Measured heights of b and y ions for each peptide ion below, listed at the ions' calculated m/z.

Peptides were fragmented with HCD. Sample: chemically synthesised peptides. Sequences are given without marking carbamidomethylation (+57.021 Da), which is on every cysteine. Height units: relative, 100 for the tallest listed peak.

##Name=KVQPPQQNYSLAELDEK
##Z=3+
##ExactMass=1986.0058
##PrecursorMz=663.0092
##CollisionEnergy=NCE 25
M/Z	RA (%)	ion
147.113	1	y1
228.171	1	b2
276.155	5	y2
339.700	3	b6(2+)
356.229	49	b3
391.182	4	y3
403.730	3	b7(2+)
409.219	2	y7(2+)
452.735	2	y8(2+)
453.282	3	b4
460.751	8	b8(2+)
504.266	7	y4
534.266	5	y9(2+)
542.283	24	b9(2+)
585.799	8	b10(2+)
633.309	14	y5
642.341	5	b11(2+)
655.317	3	y11(2+)
677.859	3	b12(2+)
678.393	11	b6
704.346	33	y6
742.381	2	b13(2+)
767.873	4	y13(2+)
806.452	5	b7
816.399	100	y14(2+)
817.430	33	y7
904.462	51	y8
920.495	11	b8
1067.526	12	y9
1083.558	2	b9
1170.590	2	b10
1181.568	8	y10
1309.627	2	y11
//

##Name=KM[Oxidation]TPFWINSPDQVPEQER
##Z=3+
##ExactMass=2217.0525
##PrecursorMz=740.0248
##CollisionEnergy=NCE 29
M/Z	RA (%)	ion
175.119	5	y1
276.138	2	b2
329.661	19	y5(2+)
377.185	5	b3
404.197	3	b6(2+)
432.220	6	y3
517.760	1	b8(2+)
549.265	12	y9(2+)
561.263	7	y4
592.781	3	y10(2+)
621.307	6	b5
658.315	100	y5
667.316	2	b11(2+)
731.345	4	b12(2+)
757.384	11	y6
780.879	1	b13(2+)
807.386	16	b6
885.442	10	y7
920.470	9	b7
1000.469	6	y8
1034.513	6	b8
1097.522	23	y9
1121.545	6	b9
1184.554	6	y10
1298.597	6	y11
1333.625	1	b11
1560.752	1	b13
//

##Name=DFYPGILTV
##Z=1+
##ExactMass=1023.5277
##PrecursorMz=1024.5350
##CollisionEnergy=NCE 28
M/Z	RA (%)	ion
219.134	2	y2
263.103	9	b2
332.218	2	y3
426.166	11	b3
523.219	2	b4
580.240	11	b5
599.376	100	y6
693.324	22	b6
762.440	11	y7
806.408	9	b7
907.456	3	b8
//

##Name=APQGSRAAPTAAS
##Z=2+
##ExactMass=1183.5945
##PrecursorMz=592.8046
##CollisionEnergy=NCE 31
M/Z	RA (%)	ion
106.050	10	y1
169.097	13	b2
177.087	26	y2
248.124	2	y3
297.156	4	b3
334.677	4	b7(2+)
370.196	12	b8(2+)
418.722	8	b9(2+)
446.225	21	y5
469.246	80	b10(2+)
504.765	100	b11(2+)
540.283	24	b12(2+)
557.286	24	y12(2+)
597.310	5	b6
668.347	19	b7
739.385	54	b8
831.432	5	y9
888.453	25	y10
937.485	23	b10
1008.522	37	b11
1016.512	24	y11
1079.559	6	b12
//